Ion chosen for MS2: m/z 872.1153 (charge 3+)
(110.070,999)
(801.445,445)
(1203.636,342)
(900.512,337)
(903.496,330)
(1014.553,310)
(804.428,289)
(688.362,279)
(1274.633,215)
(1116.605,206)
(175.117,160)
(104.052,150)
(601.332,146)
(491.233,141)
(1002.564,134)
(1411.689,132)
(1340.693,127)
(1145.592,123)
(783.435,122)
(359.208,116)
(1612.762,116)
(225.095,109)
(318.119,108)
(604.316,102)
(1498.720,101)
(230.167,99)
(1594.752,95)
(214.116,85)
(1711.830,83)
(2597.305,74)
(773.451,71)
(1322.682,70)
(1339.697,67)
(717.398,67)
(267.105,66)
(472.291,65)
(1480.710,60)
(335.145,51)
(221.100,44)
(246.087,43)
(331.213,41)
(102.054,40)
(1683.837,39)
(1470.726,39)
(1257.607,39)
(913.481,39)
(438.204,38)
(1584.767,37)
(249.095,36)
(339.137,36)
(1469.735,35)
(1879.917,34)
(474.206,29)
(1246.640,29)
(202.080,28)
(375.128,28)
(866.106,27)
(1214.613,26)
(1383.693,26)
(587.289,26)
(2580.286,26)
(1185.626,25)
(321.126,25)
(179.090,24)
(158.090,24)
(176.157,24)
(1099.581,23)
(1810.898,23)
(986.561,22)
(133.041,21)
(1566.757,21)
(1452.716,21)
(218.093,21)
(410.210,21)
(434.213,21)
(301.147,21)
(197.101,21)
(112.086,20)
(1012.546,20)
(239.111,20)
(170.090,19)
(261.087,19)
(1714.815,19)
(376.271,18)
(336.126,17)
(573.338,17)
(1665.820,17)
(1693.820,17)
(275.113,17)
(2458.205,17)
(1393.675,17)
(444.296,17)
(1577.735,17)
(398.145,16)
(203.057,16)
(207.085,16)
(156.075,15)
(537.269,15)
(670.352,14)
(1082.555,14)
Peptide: [TMT6plex]-ELESLVNMEHSNVVSLLGVC[Carbamidomethyl]R, probability 0.99
Mods: a TMT 6/10/11-plex tag on the N-terminus and carbamidomethylation on C20 | Elemental formula: C108[13C]4H189N30[15N]O36S2 | Error: -8.3 ppm | Intensity explained: 93% | Bonds covered: 20 of 20 | Protein match: Tyrosine-protein kinase receptor (NEMVEDRAFT_v1g229403, A7S4Y9) | Organism: Nematostella vectensis | Observed mass: 2613.324 Da | Residues the ladder does not order: none
Peak labels:
| m/z | ion |
|---|---|
| 175.117 | y1 +R |
| 335.145 | y2 +C[Carbamidomethyl] |
| 434.213 | y3 +V |
| 491.233 | y4 +G |
| 604.316 | y5 +L |
| 717.398 | y6 +L |
| 804.428 | y7 +S |
| 903.496 | y8 +V |
| 1002.564 | y9 +V |
| 1116.605 | y10 +N |
| 1203.636 | y11 +S |
| 1340.693 | y12 +H |
| 1469.735 | y13 +E |
| 1714.815 | y15 +NM |
| 359.208 | b1 +[TMT6plex]-E |
| 472.291 | b2 +L |
| 601.332 | b3 +E |
| 688.362 | b4 +S |
| 801.445 | b5 +L |
| 900.512 | b6 +V |
| 1014.553 | b7 +N |
| 1145.592 | b8 +M |
| 1274.633 | b9 +E |
| 1411.689 | b10 +H |
| 1498.720 | b11 +S |
| 1612.762 | b12 +N |
| 1711.830 | b13 +V |
| 1810.898 | b14 +V |
| 158.090 | y1-NH3 |
| 318.119 | y2-NH3 |
| 474.206 | y4-NH3 |
| 587.289 | y5-NH3 |
| 1099.581 | y10-NH3 |
| 1185.626 | y11-H2O |
| 1322.682 | y12-H2O |
| 1452.716 | y13-NH3 |
| 670.352 | b4-H2O |
| 783.435 | b5-H2O |
| 1257.607 | b9-NH3 |
| 1393.675 | b10-H2O |
| 1480.710 | b11-H2O |
| 1594.752 | b12-H2O |
| 1693.820 | b13-H2O |
| 1879.917 | b15-H2O |
| 1082.555 | b18-NH3++ |
| 331.213 | a1 |
| 444.296 | a2 |
| 573.338 | a3 |
| 773.451 | a5 |
| 986.561 | a7 |
| 1246.640 | a9 |
| 1383.693 | a10 |
| 1470.726 | a11 |
| 1584.767 | a12 |
| 1683.837 | a13 |
| 866.106 | precursor-H2O+++ |
| 197.101 | internal HS-CO |
| 202.080 | internal SN |
| 207.085 | internal HS-H2O |
| 214.116 | internal VN |
| 218.093 | internal NM-CO |
| 225.095 | internal HS |
| 239.111 | internal EH-CO |
| 246.087 | internal NM |
| 249.095 | internal EH-H2O |
| 261.087 | internal ME |
| 267.105 | internal EH |
| 301.147 | internal SNV |
| 321.126 | internal HSN-H2O |
| 339.137 | internal HSN |
| 375.128 | internal NME |
| 398.145 | internal MEH |
| 438.204 | internal HSNV |
| 102.054 | imm E |
| 104.052 | imm M |
| 110.070 | imm H |
| 112.086 | imm R-NH3 |
| 133.041 | imm C(cam) |
| 230.167 | intact tag |

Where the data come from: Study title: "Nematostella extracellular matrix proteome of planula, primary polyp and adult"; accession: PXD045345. Sample organism: Nematostella vectensis. Protease: trypsin. Instrument: Q Exactive.